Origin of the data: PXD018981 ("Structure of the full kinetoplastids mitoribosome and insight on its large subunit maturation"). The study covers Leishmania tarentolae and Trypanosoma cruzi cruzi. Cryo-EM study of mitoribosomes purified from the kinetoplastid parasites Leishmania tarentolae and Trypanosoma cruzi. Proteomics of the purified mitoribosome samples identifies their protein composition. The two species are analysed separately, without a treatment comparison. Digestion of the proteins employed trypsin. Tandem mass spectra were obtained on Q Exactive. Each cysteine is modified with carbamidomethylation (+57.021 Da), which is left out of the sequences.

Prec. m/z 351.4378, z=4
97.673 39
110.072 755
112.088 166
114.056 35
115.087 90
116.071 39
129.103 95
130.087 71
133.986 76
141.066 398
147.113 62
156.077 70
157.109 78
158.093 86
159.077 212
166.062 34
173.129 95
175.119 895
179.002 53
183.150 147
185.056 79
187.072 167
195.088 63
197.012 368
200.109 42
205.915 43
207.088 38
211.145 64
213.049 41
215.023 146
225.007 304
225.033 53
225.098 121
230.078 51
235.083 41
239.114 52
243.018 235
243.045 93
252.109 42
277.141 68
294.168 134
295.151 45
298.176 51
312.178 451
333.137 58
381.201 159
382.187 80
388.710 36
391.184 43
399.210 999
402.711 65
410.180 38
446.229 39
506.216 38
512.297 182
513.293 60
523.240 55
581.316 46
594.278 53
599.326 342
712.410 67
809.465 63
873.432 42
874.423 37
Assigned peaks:
m/z 175.12: y1 +R
m/z 312.18: y2 +H
m/z 399.21: y3 +S
m/z 200.11: y3 2+
m/z 512.30: y4 +I
m/z 599.33: y5 +S
m/z 712.41: y6 +L
m/z 809.47: y7 +P
m/z 187.07: b2 +AD
m/z 594.28: b5 +NHR
m/z 402.71: b7 2+ +PL
m/z 446.23: b8 2+ +S
m/z 157.11: y1-H2O
m/z 158.09: y1-NH3
m/z 294.17: y2-H2O
m/z 295.15: y2-NH3
m/z 381.20: y3-H2O
m/z 382.19: y3-NH3
m/z 581.32: y5-H2O
m/z 873.43: b8-H2O
m/z 874.42: b8-NH3
m/z 159.08: a2
m/z 183.15: PL-CO internal
m/z 207.09: SH-H2O internal
m/z 211.15: PL internal
m/z 225.10: SH internal
m/z 230.08: DN internal
m/z 252.11: NH internal
m/z 298.18: PLS internal
m/z 523.24: DNHR internal
m/z 110.07: imm. H
m/z 112.09: imm. R-NH3
Match: ADNHRPLSISHR (confidence 0.99)
Molecular formula: C58H95N23O18
Theoretical neutral mass: 1401.7225 Da
Matched intensity: 66%
Bond coverage: 8 of 11
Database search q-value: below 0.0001
Protein's organism: Leishmania tarentolae
Observed mass: 1401.722 Da